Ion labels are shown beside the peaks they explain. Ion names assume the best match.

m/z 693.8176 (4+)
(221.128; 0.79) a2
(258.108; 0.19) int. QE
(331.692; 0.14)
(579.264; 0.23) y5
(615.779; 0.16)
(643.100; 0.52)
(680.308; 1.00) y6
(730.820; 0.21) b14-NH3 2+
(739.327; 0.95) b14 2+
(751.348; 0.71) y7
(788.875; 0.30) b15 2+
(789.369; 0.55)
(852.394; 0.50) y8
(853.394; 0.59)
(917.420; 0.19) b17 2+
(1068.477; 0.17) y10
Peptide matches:
- TFGSSAHKTQTDSEVQESTATSDETK (probable, 90%)
Calculated monoisotopic mass: 2771.2370 Da
Taxon: Homo sapiens
Neutral mass: 2771.241 Da

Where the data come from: Species listed for the study: Homo sapiens and Mus musculus. Conditions of this sample: material: fetal cortex; time: third trimester; extract: postsynaptic density fraction. The digesting enzyme was trypsin. MS instrument: Q Exactive | fragmentation: HCD.